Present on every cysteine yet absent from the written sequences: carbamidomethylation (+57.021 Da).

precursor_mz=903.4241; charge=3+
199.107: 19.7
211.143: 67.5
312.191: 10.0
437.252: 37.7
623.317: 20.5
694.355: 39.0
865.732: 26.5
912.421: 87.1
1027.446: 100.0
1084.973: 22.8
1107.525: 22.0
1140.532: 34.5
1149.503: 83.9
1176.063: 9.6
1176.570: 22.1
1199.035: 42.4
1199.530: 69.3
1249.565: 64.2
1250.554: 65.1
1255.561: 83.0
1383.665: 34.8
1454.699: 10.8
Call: LPTVEEYMQYAKDIDSMAADVYR, almost certain
Molecular formula: C119H182N28O40S2; Matched intensity: 88%; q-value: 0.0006
Fragment assignments: 437.252 (y3), 623.317 (y5), 694.355 (y6), 912.421 (y8), 1027.446 (y9), 1140.532 (y10), 1255.561 (y11), 1383.665 (y12), 1454.699 (y13), 1084.973 (y18^2+), 1149.503 (y19^2+), 1199.035 (y20^2+), 1249.565 (y21^2+), 865.732 (y22^3+), 211.143 (b2), 312.191 (b3), 199.107 (internal PT), 1199.530 (y20^2+ isotope)

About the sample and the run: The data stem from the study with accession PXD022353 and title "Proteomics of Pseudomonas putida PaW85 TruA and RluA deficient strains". Organism(s): Pseudomonas putida KT2440. Sample details: strain: PaW85 (KT2440 isogenic); material: whole cells; genotype: truA deletion; medium: M9 glucose + casamino acids; time: mid-log phase. Digestion protease: trypsin. Data were collected on LTQ Orbitrap XL.